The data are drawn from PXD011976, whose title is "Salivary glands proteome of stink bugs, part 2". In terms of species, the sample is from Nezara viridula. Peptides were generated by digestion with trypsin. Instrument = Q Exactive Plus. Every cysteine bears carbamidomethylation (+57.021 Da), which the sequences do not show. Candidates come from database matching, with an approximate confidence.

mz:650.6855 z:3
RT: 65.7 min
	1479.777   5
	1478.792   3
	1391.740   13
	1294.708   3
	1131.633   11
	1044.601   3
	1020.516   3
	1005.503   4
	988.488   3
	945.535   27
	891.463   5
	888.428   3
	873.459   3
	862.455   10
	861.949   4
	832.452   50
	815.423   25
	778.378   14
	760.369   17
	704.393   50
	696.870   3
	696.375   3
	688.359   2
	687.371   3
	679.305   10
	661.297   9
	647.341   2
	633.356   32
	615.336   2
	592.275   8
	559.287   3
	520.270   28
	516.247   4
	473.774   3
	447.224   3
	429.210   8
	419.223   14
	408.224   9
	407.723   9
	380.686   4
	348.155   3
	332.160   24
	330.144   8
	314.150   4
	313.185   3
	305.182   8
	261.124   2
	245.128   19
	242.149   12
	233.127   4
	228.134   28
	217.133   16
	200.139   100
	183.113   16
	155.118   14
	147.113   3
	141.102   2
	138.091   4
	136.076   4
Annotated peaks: 147.113 y1 +K; 305.182 y3 +SA; 419.223 y4 +N; 520.270 y5 +T; 633.356 y6 +L; 704.393 y7 +A; 832.452 y8 +Q; 945.535 y9 +I; 1044.601 y10 +V; 1131.633 y11 +S; 1294.708 y12 +Y; 1391.740 y13 +P; 696.375 y13^2+; 1478.792 y14 +S; 861.949 y16^2+ +PF; 228.134 b2 +NL; 559.287 b5 +PFS; 1005.503 b9; 687.371 y7-NH3; 815.423 y8-NH3; 407.723 y8-H2O^2+; 888.428 b8-H2O; 988.488 b9-NH3; 200.139 a2; 217.133 internal PF-CO; 233.127 internal PY-CO; 242.149 internal IQ; 245.128 internal PF; 261.124 internal PY; 313.185 internal IQA; 314.150 internal PFS-H2O; 330.144 internal SPY-H2O; 332.160 internal PFS; 348.155 internal SPY; 429.210 internal PFSP; 447.224 internal PYSV; 592.275 internal PFSPY; 679.305 internal PFSPYS; 136.076 Imm-Y; 408.224 y8-H2O^2+ 13C
Proposed sequence: NLPFSPYSVIQALTNSAK (99%)
Formula: C89H140N22O27; Calculated monoisotopic mass: 1949.0258 Da; Precursor error: +4.5 ppm; Explained intensity: 82%; Organism: Nezara viridula; Stretches of unproven order: N1-L2, P3-F4, S16-A17